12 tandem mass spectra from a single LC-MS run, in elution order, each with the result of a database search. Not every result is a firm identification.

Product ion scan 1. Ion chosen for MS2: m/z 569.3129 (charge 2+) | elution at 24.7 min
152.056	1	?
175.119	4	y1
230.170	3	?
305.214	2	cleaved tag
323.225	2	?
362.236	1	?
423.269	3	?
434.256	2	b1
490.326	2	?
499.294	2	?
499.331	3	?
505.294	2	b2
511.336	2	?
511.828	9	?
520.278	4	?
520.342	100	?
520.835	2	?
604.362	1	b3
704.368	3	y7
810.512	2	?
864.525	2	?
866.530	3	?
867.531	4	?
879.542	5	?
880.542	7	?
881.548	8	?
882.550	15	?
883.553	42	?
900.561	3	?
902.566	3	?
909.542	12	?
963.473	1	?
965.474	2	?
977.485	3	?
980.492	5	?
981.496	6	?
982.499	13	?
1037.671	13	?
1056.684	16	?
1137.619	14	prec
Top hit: (tmtpro)-EAVGNSTR
Match confidence: 0.90
Calculated monoisotopic mass: 1136.6110 Da
Source protein: Serine/threonine-protein phosphatase 2A activator (Ptpa, P58389)
Protein positions: 141-148

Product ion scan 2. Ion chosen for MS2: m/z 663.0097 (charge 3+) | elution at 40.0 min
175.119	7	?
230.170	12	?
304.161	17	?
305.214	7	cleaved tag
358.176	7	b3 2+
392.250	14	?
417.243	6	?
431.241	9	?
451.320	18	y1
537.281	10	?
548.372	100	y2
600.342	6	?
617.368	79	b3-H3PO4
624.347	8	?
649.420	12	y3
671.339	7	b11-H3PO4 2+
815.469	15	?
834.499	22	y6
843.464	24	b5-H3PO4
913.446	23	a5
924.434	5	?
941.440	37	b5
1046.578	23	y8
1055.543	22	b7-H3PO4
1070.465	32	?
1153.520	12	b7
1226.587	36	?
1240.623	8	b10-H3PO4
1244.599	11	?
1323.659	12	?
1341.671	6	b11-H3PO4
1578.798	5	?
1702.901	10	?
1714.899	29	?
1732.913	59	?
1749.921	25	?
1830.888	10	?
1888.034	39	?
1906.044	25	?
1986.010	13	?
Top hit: (tmtpro)-RSS(ph)PEPDGGATPK(tmtpro)
Match confidence: 0.80
Close rivals: (tmtpro)-RS(ph)SPEPDGGATPK(tmtpro) (confidence 0.15)
Positional isomers that this scan does not fully resolve.
Source protein: SH2B adapter protein 2 (Sh2b2, Q9JID9)
Protein positions: 144-156

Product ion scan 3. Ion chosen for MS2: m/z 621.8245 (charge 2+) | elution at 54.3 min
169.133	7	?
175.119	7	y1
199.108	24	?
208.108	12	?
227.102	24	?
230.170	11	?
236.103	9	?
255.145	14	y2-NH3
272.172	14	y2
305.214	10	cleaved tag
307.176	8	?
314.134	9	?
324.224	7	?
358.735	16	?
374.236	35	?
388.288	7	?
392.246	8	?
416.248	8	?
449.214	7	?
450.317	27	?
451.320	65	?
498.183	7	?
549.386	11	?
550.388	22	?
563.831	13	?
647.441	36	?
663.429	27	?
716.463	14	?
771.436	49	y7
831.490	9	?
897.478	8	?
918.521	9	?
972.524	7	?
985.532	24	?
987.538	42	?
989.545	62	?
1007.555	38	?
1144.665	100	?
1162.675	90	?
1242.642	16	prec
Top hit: (tmtpro)-S(ph)PTSTLPR
Match confidence: 0.90
Calculated monoisotopic mass: 1241.6342 Da
Source protein: Protein phosphatase Slingshot homolog 1 (Ssh1, Q76I79)
Protein positions: 889-896

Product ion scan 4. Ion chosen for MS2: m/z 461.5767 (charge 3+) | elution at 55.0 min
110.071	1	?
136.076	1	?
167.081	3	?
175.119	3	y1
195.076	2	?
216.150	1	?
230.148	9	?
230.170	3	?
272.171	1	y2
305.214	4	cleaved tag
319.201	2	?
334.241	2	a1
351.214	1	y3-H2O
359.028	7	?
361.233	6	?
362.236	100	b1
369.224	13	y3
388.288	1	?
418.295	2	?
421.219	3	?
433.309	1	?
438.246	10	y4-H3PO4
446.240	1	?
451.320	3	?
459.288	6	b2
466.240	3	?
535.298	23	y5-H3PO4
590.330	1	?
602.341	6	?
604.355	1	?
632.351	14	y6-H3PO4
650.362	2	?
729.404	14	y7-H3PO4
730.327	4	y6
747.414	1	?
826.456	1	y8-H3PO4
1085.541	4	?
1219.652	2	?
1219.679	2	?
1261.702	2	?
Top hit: (tmtpro)-GPPPPPS(ph)PPR
Match confidence: 0.99
Calculated monoisotopic mass: 1381.7080 Da
Source protein: Zinc finger CCHC domain-containing protein 2 (Zcchc2, Q69ZB8)
Protein positions: 53-62

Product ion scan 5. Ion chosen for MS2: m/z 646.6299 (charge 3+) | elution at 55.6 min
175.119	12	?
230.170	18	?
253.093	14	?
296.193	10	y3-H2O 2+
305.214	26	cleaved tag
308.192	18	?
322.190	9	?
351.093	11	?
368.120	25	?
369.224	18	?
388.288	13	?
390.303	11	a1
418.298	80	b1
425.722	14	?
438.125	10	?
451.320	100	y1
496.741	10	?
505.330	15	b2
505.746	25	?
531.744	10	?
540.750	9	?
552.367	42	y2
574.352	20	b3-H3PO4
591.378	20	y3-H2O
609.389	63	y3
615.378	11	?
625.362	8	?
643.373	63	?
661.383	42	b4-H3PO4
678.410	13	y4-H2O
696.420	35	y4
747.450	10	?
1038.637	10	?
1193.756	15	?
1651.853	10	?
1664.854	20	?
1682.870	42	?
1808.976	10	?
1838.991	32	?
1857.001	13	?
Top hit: (tmtpro)-LSS(ph)SSS(ph)NDSGTK(tmtpro)
Match confidence: 0.35
Close rivals: (tmtpro)-LSS(ph)SS(ph)SNDSGTK(tmtpro) (confidence 0.20); (tmtpro)-LSSS(ph)SS(ph)NDSGTK(tmtpro) (confidence 0.20); (tmtpro)-LSSSS(ph)S(ph)NDSGTK(tmtpro) (confidence 0.10)
Positional isomers that this scan does not fully resolve.
Source protein: AHNAK nucleoprotein (Ahnak, E9Q616)
Protein positions: 5628-5639

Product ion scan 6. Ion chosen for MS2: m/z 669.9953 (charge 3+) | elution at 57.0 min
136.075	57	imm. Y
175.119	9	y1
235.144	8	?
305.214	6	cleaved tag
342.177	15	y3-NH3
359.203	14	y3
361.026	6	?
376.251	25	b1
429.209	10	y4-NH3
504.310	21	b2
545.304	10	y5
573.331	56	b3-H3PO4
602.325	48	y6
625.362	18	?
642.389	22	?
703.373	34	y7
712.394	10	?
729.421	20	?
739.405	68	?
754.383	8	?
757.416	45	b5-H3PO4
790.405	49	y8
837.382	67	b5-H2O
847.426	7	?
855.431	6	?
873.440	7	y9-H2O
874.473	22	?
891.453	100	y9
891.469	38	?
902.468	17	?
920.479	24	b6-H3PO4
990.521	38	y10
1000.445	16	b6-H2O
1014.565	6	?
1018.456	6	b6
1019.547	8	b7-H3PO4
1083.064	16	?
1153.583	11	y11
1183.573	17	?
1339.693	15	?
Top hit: (tmtpro)-AQS(ph)PSYVTSTGVSPSR
Match confidence: 0.99
Calculated monoisotopic mass: 2006.9635 Da
Source protein: Plakophilin-4 (Pkp4, Q68FH0)
Protein positions: 218-233

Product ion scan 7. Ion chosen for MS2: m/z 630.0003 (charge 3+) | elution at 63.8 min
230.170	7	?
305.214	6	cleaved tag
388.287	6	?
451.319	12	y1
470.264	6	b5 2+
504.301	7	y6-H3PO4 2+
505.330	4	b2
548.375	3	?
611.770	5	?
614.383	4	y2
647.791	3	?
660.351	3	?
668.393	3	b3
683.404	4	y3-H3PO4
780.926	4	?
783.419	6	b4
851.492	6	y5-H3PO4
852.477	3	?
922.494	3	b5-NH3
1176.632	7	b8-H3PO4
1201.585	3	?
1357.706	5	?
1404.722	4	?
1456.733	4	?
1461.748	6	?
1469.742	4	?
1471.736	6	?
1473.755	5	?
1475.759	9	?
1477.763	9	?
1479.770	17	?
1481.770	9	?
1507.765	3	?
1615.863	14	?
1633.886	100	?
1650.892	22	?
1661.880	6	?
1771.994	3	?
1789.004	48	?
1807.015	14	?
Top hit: (tmtpro)-SLYDRPAS(ph)YK(tmtpro)
Match confidence: 0.99
Calculated monoisotopic mass: 1886.9789 Da
Source protein: Platelet-derived growth factor receptor alpha (Pdgfra, P26618)
Protein positions: 760-769

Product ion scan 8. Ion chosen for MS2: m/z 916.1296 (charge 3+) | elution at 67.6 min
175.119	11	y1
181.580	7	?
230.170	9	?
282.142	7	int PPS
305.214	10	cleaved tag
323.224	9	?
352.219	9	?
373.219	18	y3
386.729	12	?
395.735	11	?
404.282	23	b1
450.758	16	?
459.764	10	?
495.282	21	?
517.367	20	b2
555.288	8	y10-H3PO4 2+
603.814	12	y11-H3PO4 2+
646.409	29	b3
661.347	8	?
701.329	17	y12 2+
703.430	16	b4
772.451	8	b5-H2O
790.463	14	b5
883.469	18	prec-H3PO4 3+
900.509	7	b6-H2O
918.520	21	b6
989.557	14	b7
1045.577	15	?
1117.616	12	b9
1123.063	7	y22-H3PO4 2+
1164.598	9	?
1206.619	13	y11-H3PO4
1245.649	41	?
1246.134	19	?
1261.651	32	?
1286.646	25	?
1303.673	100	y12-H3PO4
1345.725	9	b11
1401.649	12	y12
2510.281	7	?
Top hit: (tmtpro)-VLEGSQAGAEVPPSPETPRS(ph)PTR
Match confidence: 0.55
Close rivals: (tmtpro)-VLEGSQAGAEVPPS(ph)PETPRSPTR (confidence 0.30); (tmtpro)-VLEGSQAGAEVPPSPET(ph)PRSPTR (confidence 0.15)
Positional isomers that this scan does not fully resolve.
Source protein: Rho GTPase-activating protein SYDE1 (Syde1, Q9DBZ9)
Protein positions: 47-69

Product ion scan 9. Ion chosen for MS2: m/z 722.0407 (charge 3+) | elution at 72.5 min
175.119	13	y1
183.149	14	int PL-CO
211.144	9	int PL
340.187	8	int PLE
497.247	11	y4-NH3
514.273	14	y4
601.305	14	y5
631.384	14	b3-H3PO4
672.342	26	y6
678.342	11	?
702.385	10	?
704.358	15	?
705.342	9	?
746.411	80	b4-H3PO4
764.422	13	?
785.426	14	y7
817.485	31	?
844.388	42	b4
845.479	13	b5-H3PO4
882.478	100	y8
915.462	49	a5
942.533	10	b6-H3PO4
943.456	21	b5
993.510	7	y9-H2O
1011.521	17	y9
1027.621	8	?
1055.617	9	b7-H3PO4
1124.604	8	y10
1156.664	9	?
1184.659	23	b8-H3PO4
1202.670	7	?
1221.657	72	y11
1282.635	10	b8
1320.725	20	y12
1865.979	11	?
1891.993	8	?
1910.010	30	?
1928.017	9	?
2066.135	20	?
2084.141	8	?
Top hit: (tmtpro)-RT(ph)SDVPLEPLASPNQR
Match confidence: 0.50
Close rivals: (tmtpro)-RTS(ph)DVPLEPLASPNQR (confidence 0.45)
Positional isomers that this scan does not fully resolve.
Source protein: Family with sequence similarity 171, member A1 (Fam171a1, A2ATK9)
Protein positions: 838-853

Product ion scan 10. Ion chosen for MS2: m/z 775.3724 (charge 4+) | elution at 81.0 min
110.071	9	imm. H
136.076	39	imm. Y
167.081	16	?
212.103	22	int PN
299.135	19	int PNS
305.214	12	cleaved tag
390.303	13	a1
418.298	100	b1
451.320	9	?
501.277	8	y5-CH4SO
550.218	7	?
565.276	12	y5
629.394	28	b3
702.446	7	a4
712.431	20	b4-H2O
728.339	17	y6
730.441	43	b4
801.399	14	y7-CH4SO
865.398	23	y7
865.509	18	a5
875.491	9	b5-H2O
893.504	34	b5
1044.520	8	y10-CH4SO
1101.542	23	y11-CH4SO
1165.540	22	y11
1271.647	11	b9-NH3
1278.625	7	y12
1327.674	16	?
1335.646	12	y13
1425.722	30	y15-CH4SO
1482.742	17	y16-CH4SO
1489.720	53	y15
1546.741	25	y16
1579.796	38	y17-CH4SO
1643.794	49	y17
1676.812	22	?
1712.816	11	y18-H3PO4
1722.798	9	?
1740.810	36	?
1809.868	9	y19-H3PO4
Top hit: (tmtpro)-LPNTYPNSPS(ph)PGPGGLGGSVHYATM(ox)AR
Match confidence: 0.75
Close rivals: (tmtpro)-LPNTYPNS(ph)PSPGPGGLGGSVHYATM(ox)AR (confidence 0.20)
Positional isomers that this scan does not fully resolve.
Source protein: Dedicator of cytokinesis protein 7 (Dock7, Q8R1A4)
Protein positions: 855-881

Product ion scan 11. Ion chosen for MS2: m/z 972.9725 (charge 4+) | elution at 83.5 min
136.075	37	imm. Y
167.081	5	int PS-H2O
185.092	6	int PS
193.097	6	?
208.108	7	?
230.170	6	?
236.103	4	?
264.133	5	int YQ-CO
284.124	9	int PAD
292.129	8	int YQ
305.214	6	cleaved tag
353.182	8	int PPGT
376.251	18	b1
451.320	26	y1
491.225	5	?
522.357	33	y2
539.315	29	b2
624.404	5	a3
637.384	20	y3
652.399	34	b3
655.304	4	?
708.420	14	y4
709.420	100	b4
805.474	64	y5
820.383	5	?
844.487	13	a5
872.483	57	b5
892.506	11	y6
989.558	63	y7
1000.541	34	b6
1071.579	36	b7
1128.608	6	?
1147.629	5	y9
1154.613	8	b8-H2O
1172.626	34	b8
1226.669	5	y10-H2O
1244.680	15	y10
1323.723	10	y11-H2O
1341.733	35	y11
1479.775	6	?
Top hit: (tmtpro)-AYLGYQATPSGSSGSLSTSSSSS(ph)PPGTPSPADAK(tmtpro)
Match confidence: 0.30
Close rivals: (tmtpro)-AYLGYQATPS(ph)GSSGSLSTSSSSSPPGTPSPADAK(tmtpro) (confidence 0.10); (tmtpro)-AYLGYQATPSGS(ph)SGSLSTSSSSSPPGTPSPADAK(tmtpro) (confidence 0.10); (tmtpro)-AYLGYQATPSGSS(ph)GSLSTSSSSSPPGTPSPADAK(tmtpro) (confidence 0.05)
Positional isomers that this scan does not fully resolve.

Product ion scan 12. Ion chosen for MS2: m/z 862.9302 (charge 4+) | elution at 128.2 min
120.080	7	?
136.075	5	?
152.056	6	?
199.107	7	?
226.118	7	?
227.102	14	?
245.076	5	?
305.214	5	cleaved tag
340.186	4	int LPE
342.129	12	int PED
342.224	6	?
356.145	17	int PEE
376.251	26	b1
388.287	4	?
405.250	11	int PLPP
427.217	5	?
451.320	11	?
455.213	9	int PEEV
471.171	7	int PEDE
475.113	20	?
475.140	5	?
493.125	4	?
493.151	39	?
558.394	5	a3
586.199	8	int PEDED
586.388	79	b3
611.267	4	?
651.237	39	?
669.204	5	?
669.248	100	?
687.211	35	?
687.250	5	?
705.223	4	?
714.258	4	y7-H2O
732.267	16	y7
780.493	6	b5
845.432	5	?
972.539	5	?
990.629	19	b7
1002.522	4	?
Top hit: (tmtpro)-APLPPPLPEEVIPQPDSS(ph)LEILPEDEDGA
Match confidence: 0.30
Close rivals: (tmtpro)-APLPPPLPEEVIPQPDS(ph)SLEILPEDEDGA (confidence 0.30)
Positional isomers that this scan does not fully resolve.

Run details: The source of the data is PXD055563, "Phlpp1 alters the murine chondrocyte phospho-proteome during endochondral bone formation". Sample origin: Mus musculus. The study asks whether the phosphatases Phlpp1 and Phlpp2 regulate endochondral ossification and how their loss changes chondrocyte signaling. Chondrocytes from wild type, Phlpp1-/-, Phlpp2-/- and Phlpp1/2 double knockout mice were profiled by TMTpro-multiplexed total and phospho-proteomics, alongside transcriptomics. Protein cleavage by trypsin. Analysis was carried out on Orbitrap Fusion Lumos.